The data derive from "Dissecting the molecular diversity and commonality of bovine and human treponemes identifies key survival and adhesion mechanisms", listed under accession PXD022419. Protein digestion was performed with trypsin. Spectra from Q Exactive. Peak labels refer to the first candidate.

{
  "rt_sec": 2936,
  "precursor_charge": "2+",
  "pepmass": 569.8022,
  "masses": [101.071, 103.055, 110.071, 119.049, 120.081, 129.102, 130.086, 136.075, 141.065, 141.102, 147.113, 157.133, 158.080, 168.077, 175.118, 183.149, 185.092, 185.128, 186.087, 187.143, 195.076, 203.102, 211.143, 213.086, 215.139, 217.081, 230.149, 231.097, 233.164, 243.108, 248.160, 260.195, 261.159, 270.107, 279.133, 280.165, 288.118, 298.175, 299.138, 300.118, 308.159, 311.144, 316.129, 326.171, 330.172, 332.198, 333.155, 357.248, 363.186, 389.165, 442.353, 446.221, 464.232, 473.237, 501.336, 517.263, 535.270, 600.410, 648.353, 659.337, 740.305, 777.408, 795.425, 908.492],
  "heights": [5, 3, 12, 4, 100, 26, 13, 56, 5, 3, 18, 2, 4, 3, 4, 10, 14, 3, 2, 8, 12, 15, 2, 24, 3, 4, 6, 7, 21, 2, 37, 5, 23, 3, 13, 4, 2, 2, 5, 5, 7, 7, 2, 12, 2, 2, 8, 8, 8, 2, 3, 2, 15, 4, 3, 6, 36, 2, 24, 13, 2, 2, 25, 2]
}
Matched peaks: 147.113 is y(1) +K | 248.160 is y(2) +T | 363.186 is y(3) +D | 464.232 is y(4) +T | 535.270 is y(5) +A | 648.353 is y(6) +L | 795.425 is y(7) +F | 231.097 is b(2) +ET | 129.102 is y(1)-H2O | 130.086 is y(1)-NH3 | 230.149 is y(2)-H2O | 446.221 is y(4)-H2O | 517.263 is y(5)-H2O | 777.408 is y(7)-H2O | 213.086 is b(2)-H2O | 326.171 is b(3)-H2O | 473.237 is b(4)-H2O | 203.102 is a(2) | 157.133 is int LA-CO | 185.128 is int LA | 187.143 is int TI-CO | 215.139 is int TI | 217.081 is int TD | 233.164 is int IF-CO | 261.159 is int IF | 270.107 is int ATD-H2O | 288.118 is int ATD | 332.198 is int FLA | 389.165 is int ATDT | 120.081 is imm. F
Proposed sequence: ETIFLATDTK
Chance of being right: 0.99
Other contenders: -
Modifications: none | Chemical formula: C51H83N11O18 | Theoretical neutral mass: 1137.5918 Da | Matched intensity: 66% | Cleavages seen: 8 of 9 | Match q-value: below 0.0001 | Protein: Uncharacterized protein (HMPREF9195_00170, A0AA87NSF9) | Observed mass: 1137.590 Da | Order not shown by the fragments: E1-T2